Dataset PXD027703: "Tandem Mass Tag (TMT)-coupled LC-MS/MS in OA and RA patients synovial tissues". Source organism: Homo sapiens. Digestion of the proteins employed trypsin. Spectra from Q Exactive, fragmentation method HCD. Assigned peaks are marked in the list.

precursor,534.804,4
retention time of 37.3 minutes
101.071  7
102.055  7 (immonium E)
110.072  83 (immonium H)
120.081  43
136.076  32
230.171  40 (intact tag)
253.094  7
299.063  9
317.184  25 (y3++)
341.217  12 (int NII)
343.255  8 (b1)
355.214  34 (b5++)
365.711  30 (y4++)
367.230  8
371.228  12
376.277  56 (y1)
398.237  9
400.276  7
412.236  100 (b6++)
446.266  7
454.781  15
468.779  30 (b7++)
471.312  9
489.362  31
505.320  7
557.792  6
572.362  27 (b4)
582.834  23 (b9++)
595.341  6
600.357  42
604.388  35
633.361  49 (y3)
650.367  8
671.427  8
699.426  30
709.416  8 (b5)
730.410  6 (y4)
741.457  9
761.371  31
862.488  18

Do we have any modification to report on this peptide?
Yes. To report: a TMT 6/10/11-plex tag on the N-terminus, carbamidomethylation on C14 and a TMT 6/10/11-plex tag on K15.

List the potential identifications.
(tmt)-IATGHNIIDELPPC(cam)K(tmt), probability 99%

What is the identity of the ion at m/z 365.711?
The peak at m/z 365.711 comes from y4++, that is, the last 4 residues (PPCK), charge 2+.